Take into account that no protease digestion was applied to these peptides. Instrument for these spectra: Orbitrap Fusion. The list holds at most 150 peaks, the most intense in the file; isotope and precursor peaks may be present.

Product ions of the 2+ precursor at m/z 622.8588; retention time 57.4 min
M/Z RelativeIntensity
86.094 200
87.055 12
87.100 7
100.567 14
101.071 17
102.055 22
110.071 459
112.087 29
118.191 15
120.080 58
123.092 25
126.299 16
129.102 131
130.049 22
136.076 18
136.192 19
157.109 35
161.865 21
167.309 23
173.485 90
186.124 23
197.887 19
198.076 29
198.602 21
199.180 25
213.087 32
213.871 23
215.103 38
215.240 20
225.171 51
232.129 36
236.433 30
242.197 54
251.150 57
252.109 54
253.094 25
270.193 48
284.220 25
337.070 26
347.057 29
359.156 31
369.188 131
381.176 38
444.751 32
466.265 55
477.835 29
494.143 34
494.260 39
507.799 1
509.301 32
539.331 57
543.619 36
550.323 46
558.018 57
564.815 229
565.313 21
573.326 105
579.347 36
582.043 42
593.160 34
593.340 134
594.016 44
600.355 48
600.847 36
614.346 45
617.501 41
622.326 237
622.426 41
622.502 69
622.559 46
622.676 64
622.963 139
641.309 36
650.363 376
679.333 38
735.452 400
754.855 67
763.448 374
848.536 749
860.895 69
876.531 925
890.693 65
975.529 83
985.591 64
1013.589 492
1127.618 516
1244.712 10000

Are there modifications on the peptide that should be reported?
No modification to report.

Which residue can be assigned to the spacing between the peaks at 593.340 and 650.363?
Gap of 57.023 observed, consistent with residue mass 57.021 for glycine (G).

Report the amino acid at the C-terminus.
It is valine (V).

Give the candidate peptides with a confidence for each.
RLPPEGILHNV
Reliability: high, 99%
Alternative assignments: nothing close

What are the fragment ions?
86.09 (L/I immonium); 87.06 (N immonium); 102.06 (E immonium); 110.07 (H immonium); 112.09 (R-NH3 immonium); 215.10 (y2-NH3); 232.13 (y2); 242.20 (a2); 270.19 (b2); 369.19 (y3); 381.18 (internal PPEG); 494.26 (internal PPEGI); 593.34 (b5); 614.35 (precursor-NH3++); 650.36 (b6); 735.45 (a7); 763.45 (b7); 848.54 (a8); 876.53 (b8); 975.53 (y9); 985.59 (a9); 1013.59 (b9); 1244.71 (precursor)

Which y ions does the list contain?
y2, y3 and y9.

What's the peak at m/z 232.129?
The ion y2 gives the peak at m/z 232.129; it corresponds to the last 2 residues (NV), charge 1+.

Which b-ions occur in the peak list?
b2, b5, b6, b7, b8 and b9.

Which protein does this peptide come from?
Intermembrane lipid transfer protein VPS13D (VPS13D, Q5THJ4), residues 1845 to 1855.